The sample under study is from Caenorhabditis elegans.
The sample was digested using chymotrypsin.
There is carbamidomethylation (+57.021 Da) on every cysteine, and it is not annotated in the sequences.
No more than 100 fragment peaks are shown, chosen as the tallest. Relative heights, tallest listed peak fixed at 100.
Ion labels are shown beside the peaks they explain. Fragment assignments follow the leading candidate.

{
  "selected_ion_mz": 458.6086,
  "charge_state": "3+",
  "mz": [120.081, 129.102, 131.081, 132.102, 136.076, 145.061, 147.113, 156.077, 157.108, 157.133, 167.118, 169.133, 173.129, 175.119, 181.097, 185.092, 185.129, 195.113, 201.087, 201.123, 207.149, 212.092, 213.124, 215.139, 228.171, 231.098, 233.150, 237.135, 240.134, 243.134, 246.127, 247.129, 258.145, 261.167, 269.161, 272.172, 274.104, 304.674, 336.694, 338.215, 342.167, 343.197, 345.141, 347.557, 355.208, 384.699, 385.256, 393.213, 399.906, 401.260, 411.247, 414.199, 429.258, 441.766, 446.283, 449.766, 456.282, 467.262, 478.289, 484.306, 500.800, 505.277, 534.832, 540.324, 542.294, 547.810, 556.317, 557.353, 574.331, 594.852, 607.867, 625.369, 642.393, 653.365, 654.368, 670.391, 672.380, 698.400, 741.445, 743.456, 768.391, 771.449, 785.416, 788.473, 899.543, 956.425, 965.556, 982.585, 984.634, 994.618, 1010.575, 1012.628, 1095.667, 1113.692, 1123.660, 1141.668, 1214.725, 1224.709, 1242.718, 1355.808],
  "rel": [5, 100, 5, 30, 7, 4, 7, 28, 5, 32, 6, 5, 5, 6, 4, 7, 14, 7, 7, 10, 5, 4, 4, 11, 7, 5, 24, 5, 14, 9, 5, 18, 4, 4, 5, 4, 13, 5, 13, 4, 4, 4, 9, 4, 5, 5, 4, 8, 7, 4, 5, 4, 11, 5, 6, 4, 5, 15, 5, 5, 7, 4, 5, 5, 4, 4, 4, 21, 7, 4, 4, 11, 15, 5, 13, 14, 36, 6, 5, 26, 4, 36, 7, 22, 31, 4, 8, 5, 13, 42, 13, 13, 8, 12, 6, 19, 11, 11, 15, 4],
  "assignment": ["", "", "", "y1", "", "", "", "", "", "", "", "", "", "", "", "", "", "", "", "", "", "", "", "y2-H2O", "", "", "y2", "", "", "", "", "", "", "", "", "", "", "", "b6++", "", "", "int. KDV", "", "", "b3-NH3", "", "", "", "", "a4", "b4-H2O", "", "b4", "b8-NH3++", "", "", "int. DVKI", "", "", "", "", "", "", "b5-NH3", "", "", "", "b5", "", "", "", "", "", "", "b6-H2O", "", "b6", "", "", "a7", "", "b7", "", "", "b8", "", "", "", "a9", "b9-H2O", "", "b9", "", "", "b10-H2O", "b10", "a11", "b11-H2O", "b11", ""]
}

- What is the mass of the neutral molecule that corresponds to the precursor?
  1372.804 Da, i.e. (m/z − 1.00728) × 3.

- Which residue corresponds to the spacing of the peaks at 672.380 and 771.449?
  Spacing 99.069 -> valine (V), residue mass 99.068.

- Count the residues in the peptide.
  Length: 12 residues.

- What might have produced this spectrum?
  RSKGKDVKIETL 0.99